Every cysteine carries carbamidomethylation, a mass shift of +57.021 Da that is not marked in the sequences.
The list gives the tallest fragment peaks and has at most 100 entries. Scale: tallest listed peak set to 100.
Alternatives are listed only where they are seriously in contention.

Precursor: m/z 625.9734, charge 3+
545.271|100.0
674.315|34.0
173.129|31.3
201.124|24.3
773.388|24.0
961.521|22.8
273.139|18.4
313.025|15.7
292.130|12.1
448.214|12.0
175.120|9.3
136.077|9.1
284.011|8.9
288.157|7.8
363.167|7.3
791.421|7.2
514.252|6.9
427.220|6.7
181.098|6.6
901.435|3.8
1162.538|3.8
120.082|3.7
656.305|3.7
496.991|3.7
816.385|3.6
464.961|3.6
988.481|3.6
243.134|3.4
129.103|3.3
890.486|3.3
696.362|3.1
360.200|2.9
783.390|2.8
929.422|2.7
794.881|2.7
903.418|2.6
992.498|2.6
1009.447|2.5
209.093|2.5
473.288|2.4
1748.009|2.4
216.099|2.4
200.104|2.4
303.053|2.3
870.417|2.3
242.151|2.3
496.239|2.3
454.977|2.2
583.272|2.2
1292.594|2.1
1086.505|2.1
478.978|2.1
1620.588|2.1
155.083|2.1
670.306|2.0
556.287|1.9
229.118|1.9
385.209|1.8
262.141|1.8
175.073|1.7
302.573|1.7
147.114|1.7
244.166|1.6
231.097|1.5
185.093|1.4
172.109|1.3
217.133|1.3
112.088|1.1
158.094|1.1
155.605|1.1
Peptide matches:
#1 SLSPSLESSSQVEPGTDR, probability 0.99
Mass error: +6.7 ppm
Backbone bonds with an ion: 11 of 17
Measured neutral mass: 1874.898 Da
Order not fixed by the main ion series: S1-L2, S5-E7, G15-D17
Fragment ions: {"immonium R-NH3": 112.088, "PG internal": 155.083, "y1-NH3+": 158.094, "a2+": 173.129, "SS internal": 175.073, "y1+": 175.120, "SP internal": 185.093, "b2+": 201.124, "y4-NH3++": 216.099, "VE internal": 229.118, "LE internal": 243.134, "y5++": 273.139, "b3+": 288.157, "b4+": 385.209, "PSLE internal": 427.220, "y4+": 448.214, "PSLES internal": 514.252, "y5+": 545.271, "y6-H2O+": 656.305, "y6+": 674.315, "b7-H2O+": 696.362, "y7+": 773.388, "b8-H2O+": 783.390, "y15++": 794.881, "b9-H2O+": 870.417, "y8+": 901.435, "y9+": 988.481, "b11-NH3+": 1086.505, "y11+": 1162.538}

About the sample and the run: Sample source (organism): Homo sapiens. The fragmentation method was HCD.